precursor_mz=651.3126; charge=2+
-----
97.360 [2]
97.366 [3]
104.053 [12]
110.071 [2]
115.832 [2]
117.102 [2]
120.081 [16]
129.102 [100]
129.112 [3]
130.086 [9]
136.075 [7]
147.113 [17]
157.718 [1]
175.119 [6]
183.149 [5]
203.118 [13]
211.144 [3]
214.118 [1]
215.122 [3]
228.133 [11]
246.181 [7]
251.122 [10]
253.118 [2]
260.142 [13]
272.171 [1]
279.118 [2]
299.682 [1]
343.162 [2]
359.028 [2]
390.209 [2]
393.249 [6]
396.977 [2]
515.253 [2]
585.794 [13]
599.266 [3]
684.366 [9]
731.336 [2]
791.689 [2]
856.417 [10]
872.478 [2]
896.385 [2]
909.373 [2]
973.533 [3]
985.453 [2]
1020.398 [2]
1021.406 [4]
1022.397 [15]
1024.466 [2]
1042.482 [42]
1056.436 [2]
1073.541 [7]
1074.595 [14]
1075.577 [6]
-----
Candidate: MKGEGN[+0.9840]GAYFVK [probable]
Modifications: deamidation on N6
Chemical formula: C58H88N14O18S
Calculated monoisotopic mass: 1300.6122 Da
Intensity explained: 64%
Bonds covered: 8 of 11
Source protein: Glutamate dehydrogenase (Pden_3872, A1B8U4)
Species: Paracoccus denitrificans
Ion assignments: 147.11 y1 | 246.18 y2 | 393.25 y3 | 684.37 y6 | 856.42 y8 | 985.45 y9 | 1042.48 y10 | 585.79 y11++ | 260.14 b2 | 909.37 b9 | 1056.44 b10 | 129.10 y1-H2O | 130.09 y1-NH3 | 1024.47 y10-H2O | 104.05 imm(M) | 120.08 imm(F) | 136.08 imm(Y)

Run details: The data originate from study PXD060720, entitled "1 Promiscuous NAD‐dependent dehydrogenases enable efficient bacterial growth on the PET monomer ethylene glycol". Species: Paracoccus denitrificans SD1. Sample conditions: material: cells. Digestion protease: trypsin. Mass spectrometer Orbitrap Exploris 480, fragmentation HCD.